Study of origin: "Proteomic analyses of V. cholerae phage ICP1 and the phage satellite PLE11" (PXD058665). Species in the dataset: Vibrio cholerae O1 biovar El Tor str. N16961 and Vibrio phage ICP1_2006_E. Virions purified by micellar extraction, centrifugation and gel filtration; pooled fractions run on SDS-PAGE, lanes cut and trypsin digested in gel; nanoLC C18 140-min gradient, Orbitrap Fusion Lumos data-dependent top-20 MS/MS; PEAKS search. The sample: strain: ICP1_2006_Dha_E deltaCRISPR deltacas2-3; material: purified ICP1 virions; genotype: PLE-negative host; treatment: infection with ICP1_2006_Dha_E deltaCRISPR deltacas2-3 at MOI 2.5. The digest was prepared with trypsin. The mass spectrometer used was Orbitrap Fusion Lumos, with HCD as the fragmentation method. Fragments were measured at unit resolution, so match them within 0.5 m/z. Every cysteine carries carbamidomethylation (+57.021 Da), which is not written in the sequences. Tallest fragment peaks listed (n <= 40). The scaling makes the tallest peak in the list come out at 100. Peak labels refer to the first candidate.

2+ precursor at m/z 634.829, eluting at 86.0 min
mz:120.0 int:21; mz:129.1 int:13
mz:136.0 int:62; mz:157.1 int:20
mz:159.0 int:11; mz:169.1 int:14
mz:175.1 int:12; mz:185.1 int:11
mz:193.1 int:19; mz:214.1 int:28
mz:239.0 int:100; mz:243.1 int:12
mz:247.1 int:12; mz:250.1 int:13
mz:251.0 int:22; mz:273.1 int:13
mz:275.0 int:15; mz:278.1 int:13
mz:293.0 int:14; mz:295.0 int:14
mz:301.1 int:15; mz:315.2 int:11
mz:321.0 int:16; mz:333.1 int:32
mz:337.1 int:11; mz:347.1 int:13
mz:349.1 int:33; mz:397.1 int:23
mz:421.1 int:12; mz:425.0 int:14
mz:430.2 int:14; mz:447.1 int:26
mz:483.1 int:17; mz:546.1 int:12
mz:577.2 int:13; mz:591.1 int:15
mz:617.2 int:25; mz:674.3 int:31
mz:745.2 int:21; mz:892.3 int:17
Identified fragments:
y2: 333.1
y3: 447.1
y4: 546.1
y5: 617.2
y6: 674.3
y7: 745.2
y8: 892.3
b2: 157.1
b3: 214.1
y2-H2O: 315.2
y3-NH3: 430.2
b6-H2O: 577.2
a4: 349.1
a2 or y1-H2O: 129.1
Imm-F: 120.0
Imm-Y: 136.0
Imm-W: 159.0
Candidate: VGGYFAGAVNWK
Assignment confidence: confident, 99%
Other possibilities: none found
PTMs: none | Chemical formula: C61H85N15O15 | Share of listed intensity explained: 48% | Protein: Conserved structural protein (ORF84, F1D1A6)